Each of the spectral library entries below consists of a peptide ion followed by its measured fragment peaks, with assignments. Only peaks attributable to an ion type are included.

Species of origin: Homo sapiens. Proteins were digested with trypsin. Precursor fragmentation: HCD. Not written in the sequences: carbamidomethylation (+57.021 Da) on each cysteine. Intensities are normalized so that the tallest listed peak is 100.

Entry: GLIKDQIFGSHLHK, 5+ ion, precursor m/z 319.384
110.072; 23 (H immonium) / 120.081; 91 (F immonium) /
129.103; 42 (y1-H2O+) / 130.087; 12 (y1-NH3+) /
143.118; 100 (a2+) / 147.113; 13 (y1+) /
171.113; 10 (b2+) / 242.187; 5 (int(IK)) /
244.093; 12 (int(DQ)) / 244.129; 5 (int(KD)) /
251.151; 14 (int(HL)) / 266.161; 11 (y2-H2O+) /
267.660; 9 (y4++) / 282.120; 12 (int(GSH)) /
284.172; 12 (y2+) / 302.170; 7 (y5-H2O++) /
330.681; 19 (y6-H2O++) / 339.689; 30 (y6++) /
357.214; 3 (int(IKD)) / 372.188; 4 (int(KDQ)) /
379.246; 3 (y3-H2O+) / 395.206; 11 (int(GSHL)) /
397.257; 9 (y3+) / 404.218; 17 (y7-H2O++) /
404.714; 4 (y7-NH3++) / 413.222; 27 (y7++) /
485.274; 16 (int(IKDQ)) / 534.319; 5 (y4+) /
621.352; 3 (y5+) / 655.377; 4 (b6+) /
660.359; 3 (y6-H2O+) / 678.365; 14 (y6+) /
825.443; 4 (y7+)
Estimated confidence: very high, 99%

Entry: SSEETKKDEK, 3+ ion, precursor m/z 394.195
129.102; 100 (y1-H2O+) / 130.086; 23 (y1-NH3+) /
147.077; 65 (a2+) / 147.113; 31 (y1+) /
157.061; 7 (b2-H2O+) / 175.071; 36 (b2+) /
189.087; 49 (int(SE-CO)) / 199.071; 8 (int(SE-H2O)) /
213.087; 7 (int(ET-H2O)) / 217.082; 42 (int(SE)) /
230.150; 20 (int(TK)) / 231.098; 16 (int(ET)) /
241.082; 10 (int(EE-H2O)) / 257.197; 8 (int(KK)) /
258.145; 79 (y2-H2O+) / 259.093; 9 (int(EE)) /
276.156; 62 (y2+) / 286.103; 8 (b3-H2O+) /
346.125; 8 (int(SEE)) / 365.709; 6 (y6-H2O++) /
372.224; 6 (int(KKD)) / 374.713; 16 (y6++) /
391.182; 25 (y3+) / 430.229; 35 (y7-H2O++) /
439.235; 15 (y7++) / 447.170; 5 (int(SEET)) /
473.272; 10 (int(TKKD)) / 494.751; 51 (y8-H2O++) /
501.266; 13 (y4-H2O+) / 503.756; 29 (y8++) /
519.277; 34 (y4+) / 538.267; 21 (y9-H2O++) /
547.272; 47 (y9++) / 629.359; 6 (y5-H2O+) /
647.373; 18 (y5+) / 730.411; 7 (y6-H2O+) /
748.420; 37 (y6+) / 859.451; 7 (y7-H2O+) /
877.463; 27 (y7+)
Estimated confidence: very high, 99%

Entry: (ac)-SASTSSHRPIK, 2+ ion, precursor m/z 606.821
110.071; 14 (H immonium) / 129.102; 27 (y1-H2O+) /
130.086; 14 (y1-NH3+) / 131.082; 7 (int(AS-CO)) /
147.113; 28 (y1+) / 159.077; 7 (int(AS)) /
183.076; 100 (b2-H2O+) / 183.149; 14 (int(PI-CO)) /
201.087; 18 (b2+) / 211.145; 7 (int(PI)) /
260.124; 18 (a3+) / 270.108; 53 (b3-H2O+) /
288.119; 25 (b3+) / 357.250; 28 (y3+) /
369.224; 11 (y6++) / 371.156; 28 (b4-H2O+) /
381.201; 9 (int(SHR)) / 412.740; 19 (y7++) /
454.261; 8 (y8-H2O++) / 458.189; 8 (b5-H2O+) /
463.265; 19 (y8++) / 506.780; 38 (y9++) /
513.350; 34 (y4+) / 533.769; 8 (b10++) /
542.298; 20 (y10++) / 597.816; 19 (precursor-H2O++) /
650.410; 35 (y5+) / 737.443; 53 (y6+) /
806.466; 8 (y7-H2O+) / 807.454; 8 (y7-NH3+) /
824.474; 95 (y7+) / 856.390; 22 (b8+) /
908.503; 10 (y8-NH3+) / 925.521; 69 (y8+) /
994.543; 11 (y9-H2O+) / 995.534; 6 (y9-NH3+) /
1012.553; 49 (y9+) / 1083.593; 11 (y10+)
Estimated confidence: very high, 99%

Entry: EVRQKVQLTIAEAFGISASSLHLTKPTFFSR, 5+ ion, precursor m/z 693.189
110.072; 5 (H immonium) / 120.082; 53 (F immonium) /
143.119; 11 (int(GI-CO)) / 171.113; 4 (int(GI)) /
175.119; 8 (y1+) / 187.145; 5 (int(LT-CO)) /
201.124; 5 (a2+) / 215.140; 5 (int(LT)) /
219.113; 6 (int(AF)) / 377.699; 8 (y6++) /
413.266; 3 (int(RQK)) / 541.824; 5 (b9++) /
560.305; 10 (y15+++) / 560.638; 12 (y15+++ isotope) /
617.341; 18 (y10++) / 624.347; 7 (b17+++) /
633.878; 7 (b11++) / 673.888; 4 (y11++) /
689.394; 8 (b12-H2O++) / 689.787; 5 (precursor-NH3^5) /
698.405; 26 (b12++) / 717.399; 9 (y12++) /
717.904; 10 (y12++ isotope) / 724.916; 14 (b13-H2O++) /
733.923; 50 (b13++) / 740.438; 3 (b6+) /
754.390; 22 (y6+) / 760.916; 29 (y13++) /
796.435; 37 (y14++) / 807.455; 7 (b14++) /
826.959; 8 (b15-H2O++) / 827.463; 12 (b15-NH3++) /
830.950; 11 (y15-H2O++) / 835.968; 31 (b15++) /
839.953; 100 (y15++) / 882.486; 6 (y7+) /
883.503; 4 (b16-H2O++) / 896.497; 15 (y16++) /
925.006; 40 (y17++) / 983.535; 15 (y8+) /
1096.623; 9 (y9+) / 1233.676; 5 (y10+)
Estimated confidence: very high, 99%